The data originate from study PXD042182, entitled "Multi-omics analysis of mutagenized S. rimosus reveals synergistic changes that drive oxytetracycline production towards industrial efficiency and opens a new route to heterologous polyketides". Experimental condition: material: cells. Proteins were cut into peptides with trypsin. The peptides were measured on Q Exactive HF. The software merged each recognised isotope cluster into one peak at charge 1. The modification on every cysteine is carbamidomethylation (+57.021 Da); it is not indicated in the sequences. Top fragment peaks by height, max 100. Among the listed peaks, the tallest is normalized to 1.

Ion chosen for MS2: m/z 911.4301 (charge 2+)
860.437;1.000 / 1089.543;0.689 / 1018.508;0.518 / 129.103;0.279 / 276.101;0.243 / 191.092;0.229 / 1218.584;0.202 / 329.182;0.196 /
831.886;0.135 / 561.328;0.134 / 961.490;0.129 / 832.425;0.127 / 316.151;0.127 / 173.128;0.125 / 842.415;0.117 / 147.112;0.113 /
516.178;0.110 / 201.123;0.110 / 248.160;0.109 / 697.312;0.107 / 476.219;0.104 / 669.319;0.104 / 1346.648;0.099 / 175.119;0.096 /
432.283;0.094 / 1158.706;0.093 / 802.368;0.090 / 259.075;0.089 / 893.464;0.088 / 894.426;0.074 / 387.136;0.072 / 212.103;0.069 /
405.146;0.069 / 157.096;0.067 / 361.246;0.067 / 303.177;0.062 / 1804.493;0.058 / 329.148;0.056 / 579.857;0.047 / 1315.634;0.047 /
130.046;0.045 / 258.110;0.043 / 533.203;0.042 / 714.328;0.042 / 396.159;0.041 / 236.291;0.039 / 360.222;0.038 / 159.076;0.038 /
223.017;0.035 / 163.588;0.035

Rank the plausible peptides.
SLQM(+15.99)QEAGTPSDEALTK (very high)

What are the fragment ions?
y1 at 147.112, y2 at 248.160, y3 at 361.246, y4 at 432.283, y5 at 561.328, y8 at 860.437, y9 at 961.490, y10 at 1018.508, y11 at 1089.543, y12 at 1218.584, y13 at 1346.648, b2 at 201.123, b3 at 329.182, b4 at 476.219, y1-H2O at 129.103, y15-H2O 2+ at 802.368, b6-CH4SO at 669.319, a2 at 173.128, internal-GT at 159.076, internal-QE at 258.110, internal-QM(+15.99) at 276.101, internal-QEA at 329.148, internal-M(+15.99)QE-H2O at 387.136, internal-M(+15.99)QE at 405.146, internal-QM(+15.99)QE at 533.203

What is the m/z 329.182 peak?
It is b3 at m/z 329.182: the first 3 residues (SLQ), charge 1+.

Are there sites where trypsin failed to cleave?
There are none.